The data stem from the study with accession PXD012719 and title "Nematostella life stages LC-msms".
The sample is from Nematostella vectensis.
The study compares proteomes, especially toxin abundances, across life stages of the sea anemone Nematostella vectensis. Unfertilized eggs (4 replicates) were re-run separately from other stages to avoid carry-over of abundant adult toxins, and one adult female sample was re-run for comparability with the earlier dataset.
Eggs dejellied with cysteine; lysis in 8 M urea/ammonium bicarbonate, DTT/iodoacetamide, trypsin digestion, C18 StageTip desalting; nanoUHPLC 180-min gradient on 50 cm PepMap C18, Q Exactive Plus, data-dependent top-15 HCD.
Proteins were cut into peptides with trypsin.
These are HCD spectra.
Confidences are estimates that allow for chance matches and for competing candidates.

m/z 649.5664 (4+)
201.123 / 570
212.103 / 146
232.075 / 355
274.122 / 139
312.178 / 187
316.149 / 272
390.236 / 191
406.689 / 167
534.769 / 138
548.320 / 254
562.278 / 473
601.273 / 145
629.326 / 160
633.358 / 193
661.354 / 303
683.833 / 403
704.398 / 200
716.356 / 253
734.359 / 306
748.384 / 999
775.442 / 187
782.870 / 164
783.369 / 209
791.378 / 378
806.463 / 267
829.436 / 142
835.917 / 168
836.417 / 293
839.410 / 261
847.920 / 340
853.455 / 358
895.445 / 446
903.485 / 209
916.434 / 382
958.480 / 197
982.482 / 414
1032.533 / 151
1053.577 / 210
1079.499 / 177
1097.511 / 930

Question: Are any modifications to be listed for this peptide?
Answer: Reportable modification: yes; carbamidomethylation on C2.

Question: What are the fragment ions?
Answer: 312.178 is y2; 633.358 is y5; 704.398 is y6; 903.485 is y8; 1032.533 is y9; 683.833 is y12^2+; 734.359 is y13^2+; 791.378 is y14^2+; 847.920 is y15^2+; 232.075 is b2; 601.273 is b6; 782.870 is y14-NH3^2+; 839.410 is y15-NH3^2+; 783.369 is y14-NH3^2+ isotope

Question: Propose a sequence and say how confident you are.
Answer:
#1 AC[Carbamidomethyl]VNGVQTALNTGNYEQAAAHIHR, probability 99%

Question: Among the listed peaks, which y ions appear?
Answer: y2, y5, y6, y8, y9, y12, y13, y14 and y15.

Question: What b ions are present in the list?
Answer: b2 and b6.

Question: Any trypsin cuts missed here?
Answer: Missed sites: 0.

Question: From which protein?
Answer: Conserved oligomeric Golgi complex subunit 4 (NEMVEDRAFT_v1g161387, A7RPW3), residues 111 to 134.